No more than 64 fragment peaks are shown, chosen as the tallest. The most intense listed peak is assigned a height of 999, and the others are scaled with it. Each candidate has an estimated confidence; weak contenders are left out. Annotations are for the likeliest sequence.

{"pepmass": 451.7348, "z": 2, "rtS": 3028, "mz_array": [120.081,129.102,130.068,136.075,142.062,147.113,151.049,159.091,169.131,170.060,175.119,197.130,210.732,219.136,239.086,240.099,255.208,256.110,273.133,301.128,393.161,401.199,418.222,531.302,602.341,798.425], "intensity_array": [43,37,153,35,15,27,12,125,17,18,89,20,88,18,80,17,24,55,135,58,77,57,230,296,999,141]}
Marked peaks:
y1 +R: 175.119
y3 +WG: 418.222
y4 +L: 531.302
y5 +A: 602.341
b2 +NW: 301.128
y3-NH3: 401.199
a2: 273.133
immonium W: 159.091
Peptide call: NWALWGR
Probability: 0.99
Competing matches: none found
Precursor mass error: -0.9 ppm | Intensity explained: 69% | Backbone bonds with an ion: 4 of 6 | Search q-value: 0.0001 | Protein: proline--tRNA ligase (CHLRE_10g429100v5, A0A2K3D9Q8) | Protein's organism: Chlamydomonas reinhardtii | Measured neutral mass: 901.455 Da | Stretches of unproven order: N1-W2, W5-G6

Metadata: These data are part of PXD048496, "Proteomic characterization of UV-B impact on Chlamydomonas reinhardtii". The sample derives from Chlamydomonas reinhardtii. Recorded for this sample: material: cells, membrane-enriched pellet; treatment: control (UV-B blocked); time: 16 h; medium: High Salt Medium. Protein digestion was performed with trypsin. Note that the instrument was Q Exactive HF.